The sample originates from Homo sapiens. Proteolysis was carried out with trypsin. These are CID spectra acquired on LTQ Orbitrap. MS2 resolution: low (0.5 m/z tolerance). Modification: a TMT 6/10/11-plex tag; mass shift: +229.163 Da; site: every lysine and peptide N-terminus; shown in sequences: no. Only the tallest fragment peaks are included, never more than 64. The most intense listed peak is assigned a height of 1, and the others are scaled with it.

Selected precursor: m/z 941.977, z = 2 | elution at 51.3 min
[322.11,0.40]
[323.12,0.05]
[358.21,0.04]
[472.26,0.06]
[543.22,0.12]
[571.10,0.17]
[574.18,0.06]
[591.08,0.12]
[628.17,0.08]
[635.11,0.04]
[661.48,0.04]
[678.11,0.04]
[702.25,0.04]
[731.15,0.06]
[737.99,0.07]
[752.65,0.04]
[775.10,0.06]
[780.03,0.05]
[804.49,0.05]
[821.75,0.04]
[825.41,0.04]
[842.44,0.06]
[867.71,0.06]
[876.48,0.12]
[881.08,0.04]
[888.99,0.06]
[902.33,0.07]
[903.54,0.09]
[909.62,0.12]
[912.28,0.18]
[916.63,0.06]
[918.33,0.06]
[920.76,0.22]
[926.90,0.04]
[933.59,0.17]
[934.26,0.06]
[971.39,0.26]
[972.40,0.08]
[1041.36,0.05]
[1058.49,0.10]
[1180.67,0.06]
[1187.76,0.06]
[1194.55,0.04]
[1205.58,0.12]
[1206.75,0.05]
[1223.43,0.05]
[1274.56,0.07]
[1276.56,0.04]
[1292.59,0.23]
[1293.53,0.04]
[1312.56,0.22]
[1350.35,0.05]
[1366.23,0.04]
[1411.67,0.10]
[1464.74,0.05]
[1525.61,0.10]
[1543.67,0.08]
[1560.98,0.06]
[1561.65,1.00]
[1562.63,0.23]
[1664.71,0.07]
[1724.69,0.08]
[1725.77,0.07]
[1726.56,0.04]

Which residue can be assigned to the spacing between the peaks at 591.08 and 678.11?
Gap 87.03: serine (S), residue mass 87.03.

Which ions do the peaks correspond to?
y2 = 322.11; y5 = 591.08; y6 = 678.11; y8 = 912.28; y12 = 1312.56; y13 = 1411.67; y14 = 1525.61; b1 = 358.21; b2 = 472.26; b3 = 571.10; b6 = 842.44; b7 = 971.39; b8 = 1058.49; b9 = 1205.58; b10 = 1292.59; b13 = 1561.65; y5-NH3 = 574.18; b10-H2O = 1274.56; b13-H2O = 1543.67; a3 = 543.22; b7 M+1 = 972.40; b9 M+1 = 1206.75; b10 M+1 = 1293.53; b13 M+1 = 1562.63

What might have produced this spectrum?
QNVGTLESFSPGDFR
Match probability: 99%

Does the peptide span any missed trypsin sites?
Missed sites: 0.

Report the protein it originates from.
Aftiphilin (AFTPH, Q6ULP2), residues 142 to 156.

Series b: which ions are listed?
b1, b2, b3, b6, b7, b8, b9, b10 and b13.